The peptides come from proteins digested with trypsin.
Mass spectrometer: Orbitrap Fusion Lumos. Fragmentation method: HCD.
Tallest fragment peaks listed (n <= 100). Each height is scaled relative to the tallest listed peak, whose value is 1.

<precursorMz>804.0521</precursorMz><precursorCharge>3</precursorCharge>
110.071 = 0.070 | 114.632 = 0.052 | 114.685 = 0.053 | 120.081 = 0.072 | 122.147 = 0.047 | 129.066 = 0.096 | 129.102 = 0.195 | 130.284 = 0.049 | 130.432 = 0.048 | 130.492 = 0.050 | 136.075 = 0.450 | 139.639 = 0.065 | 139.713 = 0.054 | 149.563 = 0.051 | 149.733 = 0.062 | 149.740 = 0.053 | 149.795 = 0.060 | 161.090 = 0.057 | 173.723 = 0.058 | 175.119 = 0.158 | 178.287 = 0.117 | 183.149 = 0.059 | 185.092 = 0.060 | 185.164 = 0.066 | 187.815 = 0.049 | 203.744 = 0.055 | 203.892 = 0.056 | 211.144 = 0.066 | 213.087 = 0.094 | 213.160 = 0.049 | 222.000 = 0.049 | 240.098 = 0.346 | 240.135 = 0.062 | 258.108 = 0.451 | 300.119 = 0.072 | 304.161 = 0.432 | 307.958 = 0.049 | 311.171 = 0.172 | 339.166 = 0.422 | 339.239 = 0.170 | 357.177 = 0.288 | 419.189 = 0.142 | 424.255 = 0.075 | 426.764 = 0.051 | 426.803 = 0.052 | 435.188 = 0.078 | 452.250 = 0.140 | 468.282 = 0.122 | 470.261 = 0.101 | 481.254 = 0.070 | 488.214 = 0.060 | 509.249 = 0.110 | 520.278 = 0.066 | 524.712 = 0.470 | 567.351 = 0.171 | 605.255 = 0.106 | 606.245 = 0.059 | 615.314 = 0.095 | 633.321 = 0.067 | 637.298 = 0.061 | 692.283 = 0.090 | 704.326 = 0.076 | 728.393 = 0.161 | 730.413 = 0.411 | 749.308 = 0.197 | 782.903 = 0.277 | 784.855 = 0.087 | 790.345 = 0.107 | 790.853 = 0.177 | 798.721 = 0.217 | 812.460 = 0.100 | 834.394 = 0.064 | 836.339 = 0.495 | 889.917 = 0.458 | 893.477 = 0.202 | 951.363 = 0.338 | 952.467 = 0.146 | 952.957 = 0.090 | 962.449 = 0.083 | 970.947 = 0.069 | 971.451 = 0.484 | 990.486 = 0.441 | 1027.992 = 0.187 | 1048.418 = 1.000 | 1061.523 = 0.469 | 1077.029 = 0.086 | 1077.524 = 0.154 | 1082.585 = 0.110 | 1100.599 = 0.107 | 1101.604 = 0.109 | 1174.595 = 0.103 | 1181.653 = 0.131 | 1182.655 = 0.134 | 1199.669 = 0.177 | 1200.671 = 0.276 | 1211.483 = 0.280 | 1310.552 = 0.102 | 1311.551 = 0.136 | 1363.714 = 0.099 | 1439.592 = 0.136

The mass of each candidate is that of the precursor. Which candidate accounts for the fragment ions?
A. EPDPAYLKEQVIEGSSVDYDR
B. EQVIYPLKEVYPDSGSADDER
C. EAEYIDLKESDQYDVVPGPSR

Pick B, EQVIYPLKEVYPDSGSADDER. The b and y ion matches total 1 for A, 22 for B and 2 for C.

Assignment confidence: high
Ions assigned:
* 1048.418 = y_10
* 836.339 = y_8
* 524.712 = y_10^2+
* 258.108 = b_2
* 136.075 = immonium Y
* 304.161 = y_2
* 339.166 = b_3-H2O
* 730.413 = PLKEVY internal
* 240.098 = b_2-H2O
* 951.363 = y_9
* 357.177 = b_3
* 1211.483 = y_11
* 749.308 = y_7
* 1199.669 = b_10
* 567.351 = PLKEV internal
* 339.239 = PLK internal
* 175.119 = y_1
* 1077.524 = y_19^2+ M+1
* 419.189 = y_3
* 452.250 = b_4-H2O
* 1439.592 = y_13
* 1311.551 = y_12 M+1
* 1182.655 = b_10-H2O M+1
* 1181.653 = b_10-H2O
* 468.282 = PLKE internal
* 1082.585 = b_9-H2O
* 1101.604 = b_9 M+1
* 1100.599 = b_9
* 605.255 = y_5
* 1310.552 = y_12
* 470.261 = b_4
* 615.314 = b_5-H2O
* 213.087 = PD internal
* 692.283 = y_6
* 1077.029 = y_19^2+
* 300.119 = PDS internal
* 970.947 = y_17^2+
* 633.321 = b_5
* 520.278 = KEVY internal
* 211.144 = PL internal
* 185.164 = VI-CO internal
* 185.092 = PD-CO internal
* 606.245 = y_11^2+
* 183.149 = PL-CO internal
* 213.160 = VI internal